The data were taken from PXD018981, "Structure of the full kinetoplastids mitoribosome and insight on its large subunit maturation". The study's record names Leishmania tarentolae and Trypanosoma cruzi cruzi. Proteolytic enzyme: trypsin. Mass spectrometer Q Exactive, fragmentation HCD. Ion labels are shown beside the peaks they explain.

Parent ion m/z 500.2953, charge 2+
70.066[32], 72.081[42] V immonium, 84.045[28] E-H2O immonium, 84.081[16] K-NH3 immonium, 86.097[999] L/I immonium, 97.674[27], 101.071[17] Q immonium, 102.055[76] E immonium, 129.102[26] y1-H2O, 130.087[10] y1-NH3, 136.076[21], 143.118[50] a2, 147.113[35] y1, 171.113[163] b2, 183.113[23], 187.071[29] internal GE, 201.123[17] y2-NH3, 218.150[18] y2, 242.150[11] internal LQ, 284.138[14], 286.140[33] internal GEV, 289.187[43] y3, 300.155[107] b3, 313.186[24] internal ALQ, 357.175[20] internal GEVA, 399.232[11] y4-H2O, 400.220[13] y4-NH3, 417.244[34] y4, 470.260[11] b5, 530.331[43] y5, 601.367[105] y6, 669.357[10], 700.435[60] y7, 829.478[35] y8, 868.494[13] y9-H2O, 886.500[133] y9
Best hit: IGEVALQAAK 99%
Modifications: none | Calculated monoisotopic mass: 998.5760 Da | Mass error: +0.0 ppm | Explained intensity: 95% | Cleavages seen: 9 of 9 | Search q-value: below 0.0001 | Taxon: Leishmania tarentolae | Observed mass: 998.576 Da